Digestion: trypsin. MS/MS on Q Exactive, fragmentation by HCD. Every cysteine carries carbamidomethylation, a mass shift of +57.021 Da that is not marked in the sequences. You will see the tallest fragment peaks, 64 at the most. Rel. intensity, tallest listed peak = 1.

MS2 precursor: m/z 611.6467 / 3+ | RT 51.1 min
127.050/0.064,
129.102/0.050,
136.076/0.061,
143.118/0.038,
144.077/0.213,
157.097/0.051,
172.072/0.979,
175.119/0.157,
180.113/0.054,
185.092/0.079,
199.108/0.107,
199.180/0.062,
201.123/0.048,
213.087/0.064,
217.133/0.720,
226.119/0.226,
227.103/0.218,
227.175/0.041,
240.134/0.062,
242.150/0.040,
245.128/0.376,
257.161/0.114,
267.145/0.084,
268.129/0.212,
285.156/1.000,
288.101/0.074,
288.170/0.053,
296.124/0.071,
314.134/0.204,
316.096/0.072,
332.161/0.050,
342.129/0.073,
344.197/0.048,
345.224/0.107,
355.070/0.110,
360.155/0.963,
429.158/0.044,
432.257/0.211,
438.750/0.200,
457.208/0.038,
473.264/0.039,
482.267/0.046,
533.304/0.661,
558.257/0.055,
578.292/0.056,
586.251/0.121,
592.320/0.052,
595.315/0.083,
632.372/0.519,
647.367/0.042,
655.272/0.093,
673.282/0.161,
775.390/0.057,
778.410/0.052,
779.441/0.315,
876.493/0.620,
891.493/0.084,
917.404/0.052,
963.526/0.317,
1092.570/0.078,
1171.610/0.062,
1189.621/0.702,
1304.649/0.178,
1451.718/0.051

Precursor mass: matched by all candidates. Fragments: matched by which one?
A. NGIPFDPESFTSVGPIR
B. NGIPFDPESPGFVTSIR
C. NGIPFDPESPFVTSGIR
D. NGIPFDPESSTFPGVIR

Which one? C, NGIPFDPESPFVTSGIR. Series b and y, matched ions: 12 for A, 13 for B, 17 for C and 12 for D.

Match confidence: very high
Peak annotations: {"285.156": "b3", "172.072": "b2", "360.155": "int PFD", "217.133": "int PF-28", "1189.621": "y11", "533.304": "y5", "876.493": "y8", "632.372": "y6", "245.128": "int PF", "963.526": "y9", "779.441": "y7", "227.103": "int PE", "144.077": "a2", "268.129": "b3-17", "432.257": "y4", "314.134": "int PES", "438.750": "y8^2", "1304.649": "y12", "673.282": "int PFDPES", "175.119": "y1", "586.251": "int PFDPE", "257.161": "a3", "199.108": "int PE-28", "345.224": "y3", "267.145": "b3-18", "595.315": "y11^2", "185.092": "int SP", "1092.570": "y10", "342.129": "int DPE", "296.124": "int PES-18", "213.087": "int DP", "1171.610": "y11-18", "558.257": "int PESPF", "157.097": "int SP-28", "1451.718": "y13", "332.161": "int SPF", "201.123": "int VT", "344.197": "int PFV", "482.267": "y9^2", "429.158": "int DPES", "473.264": "y9-18^2", "457.208": "int PFDP"}